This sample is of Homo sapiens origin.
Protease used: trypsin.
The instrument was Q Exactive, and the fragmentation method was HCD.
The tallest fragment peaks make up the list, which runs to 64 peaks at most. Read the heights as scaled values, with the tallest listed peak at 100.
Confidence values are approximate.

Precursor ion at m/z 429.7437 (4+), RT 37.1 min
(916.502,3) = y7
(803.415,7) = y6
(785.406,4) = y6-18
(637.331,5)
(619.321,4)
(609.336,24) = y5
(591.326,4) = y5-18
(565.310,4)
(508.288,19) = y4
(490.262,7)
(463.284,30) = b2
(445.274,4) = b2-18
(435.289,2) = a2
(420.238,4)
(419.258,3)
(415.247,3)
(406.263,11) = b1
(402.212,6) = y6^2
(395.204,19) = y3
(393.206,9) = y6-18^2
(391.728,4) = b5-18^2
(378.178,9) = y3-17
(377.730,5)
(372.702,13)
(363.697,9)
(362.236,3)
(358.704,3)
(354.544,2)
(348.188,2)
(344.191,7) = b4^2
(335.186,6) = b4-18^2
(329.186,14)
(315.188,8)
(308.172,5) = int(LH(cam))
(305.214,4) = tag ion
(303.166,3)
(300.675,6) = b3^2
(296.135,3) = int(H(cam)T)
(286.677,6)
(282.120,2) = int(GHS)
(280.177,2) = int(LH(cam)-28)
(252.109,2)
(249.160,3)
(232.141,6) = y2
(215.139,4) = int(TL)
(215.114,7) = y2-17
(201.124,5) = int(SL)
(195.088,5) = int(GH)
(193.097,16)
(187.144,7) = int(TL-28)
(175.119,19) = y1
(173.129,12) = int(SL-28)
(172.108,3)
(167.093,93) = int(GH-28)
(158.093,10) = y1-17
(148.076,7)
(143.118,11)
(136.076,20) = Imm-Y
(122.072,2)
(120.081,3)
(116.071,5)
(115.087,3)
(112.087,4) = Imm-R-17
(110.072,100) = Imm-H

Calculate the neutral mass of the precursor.
The neutral mass is 1714.946 Da, from (m/z − 1.00728) × 4.

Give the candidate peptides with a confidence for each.
1. (tmtpro)-TGHSLLH(cam)TLYGR (90%)

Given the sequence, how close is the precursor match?
Calculation gives m/z 429.7433, hence an error of +1.0 ppm.